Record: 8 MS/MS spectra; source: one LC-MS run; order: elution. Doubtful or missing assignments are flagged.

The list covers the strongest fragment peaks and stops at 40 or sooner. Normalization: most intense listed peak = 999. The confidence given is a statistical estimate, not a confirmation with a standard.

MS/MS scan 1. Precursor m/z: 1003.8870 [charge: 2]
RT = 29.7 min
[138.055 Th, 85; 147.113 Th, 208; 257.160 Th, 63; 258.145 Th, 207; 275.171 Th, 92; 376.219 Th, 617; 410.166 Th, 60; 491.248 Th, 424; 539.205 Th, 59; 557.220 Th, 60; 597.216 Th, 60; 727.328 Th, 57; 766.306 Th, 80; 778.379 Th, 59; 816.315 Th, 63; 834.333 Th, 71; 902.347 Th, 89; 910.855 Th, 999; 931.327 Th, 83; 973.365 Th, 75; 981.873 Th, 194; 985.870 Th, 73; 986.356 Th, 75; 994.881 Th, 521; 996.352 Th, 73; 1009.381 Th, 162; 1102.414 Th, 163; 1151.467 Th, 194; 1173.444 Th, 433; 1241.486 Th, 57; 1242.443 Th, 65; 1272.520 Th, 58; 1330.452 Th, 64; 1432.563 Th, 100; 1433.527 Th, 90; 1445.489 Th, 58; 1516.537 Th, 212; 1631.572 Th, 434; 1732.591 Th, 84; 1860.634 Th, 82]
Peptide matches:
1. ADGTTEC(cam)VAANEC(cam)DDTQK plus a sodium ion in place of a proton (+21.982 Da), site not determined - strong, 90%
Identified fragments:
| m/z | ion |
|---|---|
| 147.113 | y1 |
| 257.160 | y2-H2O |
| 258.145 | y2-NH3 |
| 275.171 | y2 |
| 376.219 | y3 |
| 491.248 | y4 |
| 557.220 | b6-H2O |
| 766.306 | y6 |
| 816.315 | b8-H2O |
| 834.333 | b8 |
| 902.347 | y16-NH3++ |
| 910.855 | y16++ |
| 994.881 | parent-H2O++ |
| 1102.414 | y9 |
| 1173.444 | y10 |
| 1241.486 | b12 |
| 1272.520 | y11 |
| 1432.563 | y12 |
| 1516.537 | b14 |
| 1631.572 | b15 |
| 1732.591 | b16 |
| 1860.634 | b17 |

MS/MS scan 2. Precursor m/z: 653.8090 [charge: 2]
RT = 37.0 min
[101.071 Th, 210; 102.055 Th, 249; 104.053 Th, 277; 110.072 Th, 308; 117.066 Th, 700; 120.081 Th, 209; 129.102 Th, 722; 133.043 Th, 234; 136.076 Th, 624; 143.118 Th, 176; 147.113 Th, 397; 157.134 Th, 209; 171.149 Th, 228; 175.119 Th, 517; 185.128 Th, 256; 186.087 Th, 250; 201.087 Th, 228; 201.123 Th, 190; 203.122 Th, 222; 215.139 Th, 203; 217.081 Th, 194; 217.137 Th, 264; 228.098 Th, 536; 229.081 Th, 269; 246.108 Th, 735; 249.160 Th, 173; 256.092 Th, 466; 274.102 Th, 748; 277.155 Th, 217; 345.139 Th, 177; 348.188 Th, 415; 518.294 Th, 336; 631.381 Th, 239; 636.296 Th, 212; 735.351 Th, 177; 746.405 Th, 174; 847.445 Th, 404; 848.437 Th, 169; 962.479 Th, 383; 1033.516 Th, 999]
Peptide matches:
1. (cam)-SEADTDLGISNK - weak, 45%
2. SE(cam)ADTDLGISNK - very weak, 25%
Same sequence; the site is what is uncertain.
Identified fragments for the leading candidate:
| m/z | ion |
|---|---|
| 102.055 | immonium E |
| 117.066 | a1 |
| 129.102 | y1-H2O |
| 147.113 | y1 |
| 201.087 | internal-EA |
| 201.123 | internal-IS |
| 217.081 | internal-DT |
| 246.108 | a2 |
| 256.092 | b2-H2O |
| 274.102 | b2 |
| 345.139 | b3 |
| 348.188 | y3 |
| 518.294 | y5 |
| 631.381 | y6 |
| 746.405 | y7 |
| 847.445 | y8 |
| 962.479 | y9 |
| 1033.516 | y10 |

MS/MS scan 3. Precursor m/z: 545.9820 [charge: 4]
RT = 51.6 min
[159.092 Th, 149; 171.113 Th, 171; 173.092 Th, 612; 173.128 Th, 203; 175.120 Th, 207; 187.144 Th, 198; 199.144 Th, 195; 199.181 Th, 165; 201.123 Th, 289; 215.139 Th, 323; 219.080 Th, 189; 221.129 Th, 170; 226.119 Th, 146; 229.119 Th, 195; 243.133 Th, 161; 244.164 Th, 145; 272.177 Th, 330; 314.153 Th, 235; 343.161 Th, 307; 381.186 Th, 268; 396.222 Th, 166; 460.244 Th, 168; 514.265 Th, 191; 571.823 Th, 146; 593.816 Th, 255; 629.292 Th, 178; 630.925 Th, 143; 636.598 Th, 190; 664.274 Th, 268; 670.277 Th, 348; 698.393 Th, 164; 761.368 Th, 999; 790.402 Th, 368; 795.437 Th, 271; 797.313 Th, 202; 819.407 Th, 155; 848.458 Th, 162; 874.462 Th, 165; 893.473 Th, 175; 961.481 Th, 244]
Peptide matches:
1. TATADKDGIC(cam)IAC(cam)HDGYFK with a calcium ion in place of two protons (+37.947 Da); the site is not settled - weak, 40%
Identified fragments:
| m/z | ion |
|---|---|
| 173.092 | b2 |
| 514.265 | y4 |
| 629.292 | y5 |
| 636.598 | y16+++ |
| 670.277 | y17+++ |
| 797.313 | y13++ |

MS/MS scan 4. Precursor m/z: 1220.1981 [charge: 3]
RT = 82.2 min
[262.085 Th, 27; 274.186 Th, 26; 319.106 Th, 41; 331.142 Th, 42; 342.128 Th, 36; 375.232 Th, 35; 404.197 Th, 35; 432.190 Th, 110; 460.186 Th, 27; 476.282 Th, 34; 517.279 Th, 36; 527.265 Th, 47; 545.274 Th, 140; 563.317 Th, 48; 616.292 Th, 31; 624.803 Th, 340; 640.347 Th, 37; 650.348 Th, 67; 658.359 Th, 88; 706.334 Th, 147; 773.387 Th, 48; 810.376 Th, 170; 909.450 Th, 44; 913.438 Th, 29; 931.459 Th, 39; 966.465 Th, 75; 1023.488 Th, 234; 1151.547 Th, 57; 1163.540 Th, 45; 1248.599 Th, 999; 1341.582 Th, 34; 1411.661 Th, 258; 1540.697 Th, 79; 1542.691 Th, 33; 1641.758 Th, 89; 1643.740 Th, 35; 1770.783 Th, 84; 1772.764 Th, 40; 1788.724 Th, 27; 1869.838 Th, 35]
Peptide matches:
1. TC(cam)GLIIDGTSYC(cam)SEC(cam)AVETEYPQGGVC(cam)SSTTVR as its M+1 isotope - very strong, 99%
Matched intensity: 95%
Identified fragments:
| m/z | ion |
|---|---|
| 262.085 | b2 |
| 274.186 | y2 |
| 319.106 | b3 |
| 331.142 | internal-C(cam)GL |
| 375.232 | y3 |
| 404.197 | a4 |
| 432.190 | b4 |
| 460.186 | internal-EC(cam)AV |
| 476.282 | y4 |
| 517.279 | a5 |
| 527.265 | b5-H2O |
| 545.274 | b5 |
| 563.317 | y5 |
| 616.292 | y12-NH3++ |
| 624.803 | y12++ |
| 640.347 | b6-H2O |
| 650.348 | y6 |
| 658.359 | b6 |
| 706.334 | y13++ |
| 773.387 | b7 |
| 810.376 | y7 |
| 909.450 | y8 |
| 913.438 | b9-H2O |
| 931.459 | b9 |
| 966.465 | y9 |
| 1023.488 | y10 |
| 1151.547 | y11 |
| 1163.540 | b11-H2O |
| 1248.599 | y12 |
| 1341.582 | b12 |
| 1411.661 | y13 |
| 1540.697 | y14 |
| 1641.758 | y15 |
| 1770.783 | y16 |
| 1788.724 | b16 |

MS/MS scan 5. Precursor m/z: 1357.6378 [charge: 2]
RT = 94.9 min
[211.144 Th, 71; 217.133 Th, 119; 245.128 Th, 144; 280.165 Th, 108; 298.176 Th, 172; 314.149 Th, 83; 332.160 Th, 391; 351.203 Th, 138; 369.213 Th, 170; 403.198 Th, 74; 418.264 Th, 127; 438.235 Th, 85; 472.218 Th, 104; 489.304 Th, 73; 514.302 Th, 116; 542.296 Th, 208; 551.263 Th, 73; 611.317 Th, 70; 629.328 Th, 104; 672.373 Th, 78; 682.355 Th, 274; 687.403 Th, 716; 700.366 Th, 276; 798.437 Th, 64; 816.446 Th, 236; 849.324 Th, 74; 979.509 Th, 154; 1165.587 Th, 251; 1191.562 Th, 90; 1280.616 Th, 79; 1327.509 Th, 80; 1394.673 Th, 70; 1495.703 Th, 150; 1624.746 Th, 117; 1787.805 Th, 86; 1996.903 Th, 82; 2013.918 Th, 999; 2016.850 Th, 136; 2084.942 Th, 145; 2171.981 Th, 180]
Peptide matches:
1. PFSPISAPEYETNDWYEPTASALK as its M+1 isotope - very strong, 99%
Matched intensity: 86%
Identified fragments:
| m/z | ion |
|---|---|
| 211.144 | internal-PI |
| 217.133 | a2 |
| 245.128 | b2 |
| 280.165 | internal-SPI-H2O |
| 298.176 | internal-SPI |
| 314.149 | b3-H2O |
| 332.160 | b3 |
| 369.213 | internal-PISA |
| 418.264 | y4 |
| 489.304 | y5 |
| 514.302 | a5 |
| 542.296 | b5 |
| 611.317 | b6-H2O |
| 629.328 | b6 |
| 672.373 | a7 |
| 682.355 | b7-H2O |
| 687.403 | y7 |
| 700.366 | b7 |
| 798.437 | y8-H2O |
| 816.446 | y8 |
| 979.509 | y9 |
| 1165.587 | y10 |
| 1191.562 | y21++ |
| 1280.616 | y11 |
| 1495.703 | y13 |
| 1624.746 | y14 |
| 1787.805 | y15 |
| 2013.918 | y17 |
| 2084.942 | y18 |
| 2171.981 | y19 |

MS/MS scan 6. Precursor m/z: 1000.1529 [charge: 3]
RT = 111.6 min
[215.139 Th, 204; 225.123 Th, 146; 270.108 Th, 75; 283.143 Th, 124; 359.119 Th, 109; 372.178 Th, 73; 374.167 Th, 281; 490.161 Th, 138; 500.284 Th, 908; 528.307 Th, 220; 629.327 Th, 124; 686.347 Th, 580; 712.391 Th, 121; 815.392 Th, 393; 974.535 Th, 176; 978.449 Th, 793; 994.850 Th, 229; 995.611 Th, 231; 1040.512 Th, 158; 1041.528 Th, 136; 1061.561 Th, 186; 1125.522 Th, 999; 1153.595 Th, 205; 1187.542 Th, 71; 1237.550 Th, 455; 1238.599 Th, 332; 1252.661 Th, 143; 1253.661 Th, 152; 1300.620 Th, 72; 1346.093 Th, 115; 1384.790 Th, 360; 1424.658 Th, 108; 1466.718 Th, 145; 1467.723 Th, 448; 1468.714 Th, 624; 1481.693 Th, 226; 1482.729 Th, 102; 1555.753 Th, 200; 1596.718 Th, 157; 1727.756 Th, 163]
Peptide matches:
1. VVLTDPSPAC(cam)IVM(ox)DGGEIFYEGEPIDR as its M+3 isotope - strong, 90%
Matched intensity: 57%
Identified fragments:
| m/z | ion |
|---|---|
| 215.139 | internal-LT |
| 359.119 | internal-DGGE |
| 500.284 | y4 |
| 528.307 | b5 |
| 629.327 | y5 |
| 686.347 | y6 |
| 712.391 | b7 |
| 815.392 | y7 |
| 978.449 | y8 |
| 1040.512 | b10 |
| 1125.522 | y9 |
| 1153.595 | b11 |
| 1238.599 | y10 |
| 1252.661 | b12 |
| 1253.661 | b12 13C |
| 1424.658 | y12 |
| 1481.693 | y13 |
| 1596.718 | y14 |

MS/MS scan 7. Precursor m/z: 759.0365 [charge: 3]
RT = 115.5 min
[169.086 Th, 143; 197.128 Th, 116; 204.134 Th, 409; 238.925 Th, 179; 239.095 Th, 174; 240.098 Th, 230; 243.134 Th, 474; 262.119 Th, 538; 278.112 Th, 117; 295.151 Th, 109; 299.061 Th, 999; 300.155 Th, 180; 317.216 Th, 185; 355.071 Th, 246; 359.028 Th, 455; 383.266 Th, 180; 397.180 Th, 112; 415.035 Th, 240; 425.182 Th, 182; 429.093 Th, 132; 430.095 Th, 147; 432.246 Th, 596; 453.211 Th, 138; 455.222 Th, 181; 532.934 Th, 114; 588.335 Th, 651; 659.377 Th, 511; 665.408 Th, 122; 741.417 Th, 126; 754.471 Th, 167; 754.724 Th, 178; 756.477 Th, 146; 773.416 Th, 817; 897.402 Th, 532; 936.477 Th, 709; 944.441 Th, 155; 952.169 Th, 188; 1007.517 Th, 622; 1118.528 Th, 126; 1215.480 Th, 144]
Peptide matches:
1. FNYTEELLEQAYNAGVDLGK as its M+1 isotope - very strong, 99%
Matched intensity: 54%
Identified fragments:
| m/z | ion |
|---|---|
| 204.134 | y2 |
| 243.134 | internal-EL |
| 262.119 | b2 |
| 278.112 | internal-NY |
| 317.216 | y3 |
| 425.182 | b3 |
| 432.246 | y4 |
| 588.335 | y6 |
| 659.377 | y7 |
| 773.416 | y8 |
| 897.402 | b7 |
| 936.477 | y9 |
| 1007.517 | y10 |

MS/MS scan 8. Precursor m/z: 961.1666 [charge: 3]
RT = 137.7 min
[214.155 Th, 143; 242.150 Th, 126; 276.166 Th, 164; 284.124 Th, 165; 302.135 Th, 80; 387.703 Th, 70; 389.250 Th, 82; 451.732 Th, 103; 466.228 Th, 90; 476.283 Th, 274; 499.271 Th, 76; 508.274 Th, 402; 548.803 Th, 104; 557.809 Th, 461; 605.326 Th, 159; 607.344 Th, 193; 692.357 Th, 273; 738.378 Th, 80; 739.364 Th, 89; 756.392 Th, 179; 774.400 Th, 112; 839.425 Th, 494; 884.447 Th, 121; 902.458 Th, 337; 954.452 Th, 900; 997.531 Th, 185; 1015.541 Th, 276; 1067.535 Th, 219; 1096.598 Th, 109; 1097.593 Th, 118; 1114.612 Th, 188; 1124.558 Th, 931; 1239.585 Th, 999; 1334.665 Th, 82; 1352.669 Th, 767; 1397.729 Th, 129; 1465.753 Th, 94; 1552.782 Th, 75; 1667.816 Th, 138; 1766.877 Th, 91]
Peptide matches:
1. QLSTASSVQIVVDSLIDGIDFSESLTR as its M+1 isotope - very strong, 99%
Matched intensity: 83%
Identified fragments:
| m/z | ion |
|---|---|
| 214.155 | a2 |
| 242.150 | b2 |
| 276.166 | y2 |
| 284.124 | internal-VDS-H2O |
| 302.135 | internal-VDS |
| 389.250 | y3 |
| 476.283 | y4 |
| 605.326 | y5 |
| 692.357 | y6 |
| 756.392 | b8-H2O |
| 774.400 | b8 |
| 839.425 | y7 |
| 884.447 | b9-H2O |
| 902.458 | b9 |
| 954.452 | y8 |
| 997.531 | b10-H2O |
| 1015.541 | b10 |
| 1067.535 | y9 |
| 1096.598 | b11-H2O |
| 1097.593 | b11-NH3 |
| 1114.612 | b11 |
| 1124.558 | y10 |
| 1239.585 | y11 |
| 1334.665 | y12-H2O |
| 1352.669 | y12 |
| 1397.729 | b14-H2O |
| 1465.753 | y13 |
| 1552.782 | y14 |
| 1667.816 | y15 |
| 1766.877 | y16 |

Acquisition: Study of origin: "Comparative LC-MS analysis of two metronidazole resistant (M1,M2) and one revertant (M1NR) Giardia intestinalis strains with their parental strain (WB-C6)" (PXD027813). Organism: Giardia lamblia ATCC 50803. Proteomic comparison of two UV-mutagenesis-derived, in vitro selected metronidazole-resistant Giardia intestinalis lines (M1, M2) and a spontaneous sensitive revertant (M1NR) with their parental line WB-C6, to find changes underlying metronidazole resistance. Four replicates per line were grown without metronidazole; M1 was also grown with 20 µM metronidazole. The sample: material: trophozoite cells; medium: TYI-S-33; strain: WB-C6; genotype: parental, metronidazole sensitive. Protease: trypsin. Fragment spectra were generated by HCD and measured on Q Exactive Plus.